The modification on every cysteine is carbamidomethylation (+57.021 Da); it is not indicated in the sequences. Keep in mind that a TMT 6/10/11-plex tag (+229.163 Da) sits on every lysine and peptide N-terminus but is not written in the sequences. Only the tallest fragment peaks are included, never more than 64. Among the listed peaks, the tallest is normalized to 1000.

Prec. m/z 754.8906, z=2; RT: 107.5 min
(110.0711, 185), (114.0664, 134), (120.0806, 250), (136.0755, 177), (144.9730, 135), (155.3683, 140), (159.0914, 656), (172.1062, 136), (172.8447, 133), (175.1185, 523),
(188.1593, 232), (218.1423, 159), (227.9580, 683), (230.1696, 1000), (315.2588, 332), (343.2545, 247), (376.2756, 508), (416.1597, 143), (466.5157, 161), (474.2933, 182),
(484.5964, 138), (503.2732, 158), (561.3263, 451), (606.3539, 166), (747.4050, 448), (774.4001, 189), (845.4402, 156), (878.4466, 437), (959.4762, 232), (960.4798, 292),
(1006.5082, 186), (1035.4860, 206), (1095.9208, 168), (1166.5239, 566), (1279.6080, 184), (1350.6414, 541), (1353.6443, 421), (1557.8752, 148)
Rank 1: IMSWMQAWAR (99%)
PTMs: only the fixed ones
Molecular formula: C66[13C]4H106N17[15N]O15S2
Monoisotopic mass: 1507.7631 Da
Backbone bonds with an ion: 7 of 9
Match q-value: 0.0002
Observed mass: 1507.767 Da
Stretches of unproven order: A7-A9
Ion assignments: 175.1185 -> y1; 503.2732 -> y4; 1035.4860 -> y8; 1166.5239 -> y9; 343.2545 -> b1; 474.2933 -> b2; 561.3263 -> b3; 747.4050 -> b4; 878.4466 -> b5; 1006.5082 -> b6; 315.2588 -> a1; 159.0914 -> immonium W; 230.1696 -> tag ion

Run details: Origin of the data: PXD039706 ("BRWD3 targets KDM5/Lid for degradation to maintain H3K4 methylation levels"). The sample derives from Drosophila melanogaster. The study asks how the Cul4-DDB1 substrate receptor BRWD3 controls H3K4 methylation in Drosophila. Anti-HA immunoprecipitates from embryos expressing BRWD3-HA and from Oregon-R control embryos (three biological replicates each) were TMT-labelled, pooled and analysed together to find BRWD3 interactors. Sample conditions: material: embryos; time: 18-24 h after egg laying; extract: anti-HA immunoprecipitation; mixed conditions: BRWD3-HA IP and Oregon-R control IP, 3 replicates each. Proteins were subjected to digestion with trypsin. Setup: Orbitrap Fusion, HCD.